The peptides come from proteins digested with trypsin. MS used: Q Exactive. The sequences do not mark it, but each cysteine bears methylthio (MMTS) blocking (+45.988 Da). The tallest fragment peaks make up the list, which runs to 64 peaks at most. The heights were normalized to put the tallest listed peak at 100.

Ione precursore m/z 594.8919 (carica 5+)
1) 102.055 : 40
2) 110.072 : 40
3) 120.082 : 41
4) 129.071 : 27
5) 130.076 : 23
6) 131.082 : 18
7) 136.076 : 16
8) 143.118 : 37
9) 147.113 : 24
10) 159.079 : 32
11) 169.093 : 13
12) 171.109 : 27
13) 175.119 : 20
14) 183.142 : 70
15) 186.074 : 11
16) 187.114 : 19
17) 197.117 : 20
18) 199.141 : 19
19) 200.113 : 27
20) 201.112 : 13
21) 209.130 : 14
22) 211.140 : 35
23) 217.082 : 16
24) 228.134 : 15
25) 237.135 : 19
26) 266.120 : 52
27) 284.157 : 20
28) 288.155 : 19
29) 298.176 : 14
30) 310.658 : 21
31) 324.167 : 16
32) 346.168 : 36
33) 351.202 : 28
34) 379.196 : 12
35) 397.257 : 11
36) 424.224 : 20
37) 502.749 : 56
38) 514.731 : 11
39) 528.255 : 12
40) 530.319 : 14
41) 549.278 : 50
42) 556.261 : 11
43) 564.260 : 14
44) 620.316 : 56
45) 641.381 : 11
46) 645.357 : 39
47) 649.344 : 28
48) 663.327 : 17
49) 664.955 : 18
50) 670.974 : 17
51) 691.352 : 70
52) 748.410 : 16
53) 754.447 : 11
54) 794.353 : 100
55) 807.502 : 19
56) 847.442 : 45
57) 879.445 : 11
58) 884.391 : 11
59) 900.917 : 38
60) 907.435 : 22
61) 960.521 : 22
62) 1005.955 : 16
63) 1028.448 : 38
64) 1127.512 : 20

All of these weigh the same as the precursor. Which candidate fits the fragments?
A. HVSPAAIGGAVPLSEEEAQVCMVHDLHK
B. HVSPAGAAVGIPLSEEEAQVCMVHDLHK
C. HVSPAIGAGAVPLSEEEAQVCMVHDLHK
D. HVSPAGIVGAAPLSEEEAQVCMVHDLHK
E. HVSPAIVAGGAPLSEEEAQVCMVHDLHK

Answer: B
Number of matched b and y ions: 14 for A, 20 for B, 14 for C, 15 for D and 14 for E.

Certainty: very strong
Peak labels:
* 102.055 = imm. E
* 110.072 = imm. H
* 147.113 = y1
* 228.134 = int. AVG
* 237.135 = b2
* 298.176 = int. PLS
* 310.658 = b7++
* 324.167 = b3
* 397.257 = y3
* 424.224 = b10++
* 514.731 = y8++
* 549.278 = b6
* 556.261 = int. PLSEE
* 564.260 = y9++
* 620.316 = b7
* 649.344 = y5
* 670.974 = y17+++
* 691.352 = b8
* 748.410 = y6
* 847.442 = b10
* 879.445 = y7
* 960.521 = b11
* 1005.955 = y17++
* 1028.448 = y8
* 1127.512 = y9